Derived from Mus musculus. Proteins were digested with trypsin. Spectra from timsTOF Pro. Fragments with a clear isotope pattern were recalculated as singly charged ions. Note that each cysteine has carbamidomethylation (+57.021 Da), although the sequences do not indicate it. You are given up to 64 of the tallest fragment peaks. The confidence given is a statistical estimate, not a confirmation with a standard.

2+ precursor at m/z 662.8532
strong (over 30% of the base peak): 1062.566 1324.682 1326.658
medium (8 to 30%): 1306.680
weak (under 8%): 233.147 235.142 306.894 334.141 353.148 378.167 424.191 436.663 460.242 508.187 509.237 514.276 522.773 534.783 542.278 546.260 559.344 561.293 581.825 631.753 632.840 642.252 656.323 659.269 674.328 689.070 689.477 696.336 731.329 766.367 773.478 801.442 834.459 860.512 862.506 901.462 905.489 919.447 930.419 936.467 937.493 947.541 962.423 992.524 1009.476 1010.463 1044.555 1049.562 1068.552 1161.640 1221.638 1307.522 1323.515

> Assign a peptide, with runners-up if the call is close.
YVDSSK[+86.0368]AVIEK, strong, 90%

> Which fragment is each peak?
235.142: a2; 378.167: b3; 460.242: SSK[+86.0368]A internal; 559.344: y5; 766.367: b6; 773.478: y6; 860.512: y7; 919.447: b8-NH3; 936.467: b8; 947.541: y8; 1044.555: y9-H2O; 1049.562: b9; 1062.566: y9; 1161.640: y10

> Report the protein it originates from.
Peptidyl-prolyl cis-trans isomerase D (Ppid, Q9CR16), residues 252 to 262.

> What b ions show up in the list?
b3, b6, b8 and b9.

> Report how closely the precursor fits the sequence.
m/z (calc) = 662.8534; error = -0.3 ppm.